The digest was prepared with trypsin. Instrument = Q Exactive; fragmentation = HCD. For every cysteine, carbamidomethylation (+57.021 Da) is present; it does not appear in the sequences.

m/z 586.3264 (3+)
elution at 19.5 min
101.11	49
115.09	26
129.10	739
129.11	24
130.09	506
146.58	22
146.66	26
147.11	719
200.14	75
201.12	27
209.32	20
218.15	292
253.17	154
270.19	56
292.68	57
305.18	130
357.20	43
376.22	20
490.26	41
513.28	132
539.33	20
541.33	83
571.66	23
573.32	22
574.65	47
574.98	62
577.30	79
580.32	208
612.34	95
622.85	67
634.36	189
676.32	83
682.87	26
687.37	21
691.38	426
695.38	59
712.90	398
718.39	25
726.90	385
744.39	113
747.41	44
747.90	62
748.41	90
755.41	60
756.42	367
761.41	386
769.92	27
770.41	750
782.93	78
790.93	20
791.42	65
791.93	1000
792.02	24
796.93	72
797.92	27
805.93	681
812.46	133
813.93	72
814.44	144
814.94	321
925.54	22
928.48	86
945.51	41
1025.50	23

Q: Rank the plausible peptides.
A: {"LRNEVTVLRGENASAK": "confident, 99%"}

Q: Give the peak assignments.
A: 101.11 immonium K, 129.10 y1-H2O, 130.09 y1-NH3, 147.11 y1, 200.14 y2-H2O, 201.12 y2-NH3, 218.15 y2, 253.17 b2-NH3, 270.19 b2, 305.18 y3, 357.20 b6 2+, 376.22 y4, 490.26 y5, 513.28 b4, 541.33 b9 2+, 573.32 y11 2+, 580.32 p-H2O 3+, 612.34 b5, 622.85 y12 2+, 634.36 b11 2+, 676.32 y7, 682.87 b12-NH3 2+, 687.37 y13 2+, 691.38 b12 2+, 695.38 b6-H2O, 718.39 b13-NH3 2+, 726.90 b13 2+, 744.39 y14 2+, 761.41 b14-H2O 2+, 770.41 b14 2+, 796.93 b15-H2O 2+, 805.93 b15 2+, 812.46 b7, 813.93 y15-NH3 2+, 925.54 b8, 928.48 y9-NH3, 945.51 y9

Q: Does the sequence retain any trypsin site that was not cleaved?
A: 2 missed, following R2 and R9.

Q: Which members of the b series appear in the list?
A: b2, b4, b5, b6, b7, b8, b9, b11, b12, b13, b14 and b15.

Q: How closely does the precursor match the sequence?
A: A theoretical m/z of 586.3270 puts the error at -1.0 ppm.

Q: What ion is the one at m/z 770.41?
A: m/z 770.41 corresponds to b14 2+, i.e. the first 14 residues (LRNEVTVLRGENAS), charge 2+.